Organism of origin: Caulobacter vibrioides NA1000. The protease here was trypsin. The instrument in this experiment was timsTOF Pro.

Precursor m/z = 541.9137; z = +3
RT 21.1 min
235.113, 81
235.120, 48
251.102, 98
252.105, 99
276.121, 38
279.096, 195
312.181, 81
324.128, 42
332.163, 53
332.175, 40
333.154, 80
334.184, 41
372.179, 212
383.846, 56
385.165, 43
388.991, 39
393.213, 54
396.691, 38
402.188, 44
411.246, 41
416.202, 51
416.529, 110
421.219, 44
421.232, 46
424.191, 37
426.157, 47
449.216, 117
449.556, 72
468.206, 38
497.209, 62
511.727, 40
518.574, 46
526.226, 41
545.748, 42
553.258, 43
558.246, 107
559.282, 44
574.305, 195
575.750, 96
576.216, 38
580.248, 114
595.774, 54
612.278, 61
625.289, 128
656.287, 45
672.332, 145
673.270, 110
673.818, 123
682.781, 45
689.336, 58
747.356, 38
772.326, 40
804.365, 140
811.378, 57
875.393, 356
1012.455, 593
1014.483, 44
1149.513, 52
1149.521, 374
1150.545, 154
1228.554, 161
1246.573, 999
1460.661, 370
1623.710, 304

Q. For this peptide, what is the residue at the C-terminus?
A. R (arginine).

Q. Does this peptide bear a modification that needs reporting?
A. No modifications to list.

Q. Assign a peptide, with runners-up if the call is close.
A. YDVPHHADDYVHR 0.99

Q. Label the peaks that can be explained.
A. 312.181 y2, 411.246 y3, 574.305 y4, 689.336 y5, 804.365 y6, 875.393 y7, 1012.455 y8, 1149.521 y9, 1246.573 y10, 449.216 y11(3+), 1460.661 y12, 279.096 b2, 612.278 b5, 468.206 b8(2+), 1228.554 y10-H2O, 251.102 a2, 235.120 PH internal, 324.128 HAD internal, 372.179 PHH internal, 673.270 PHHADD internal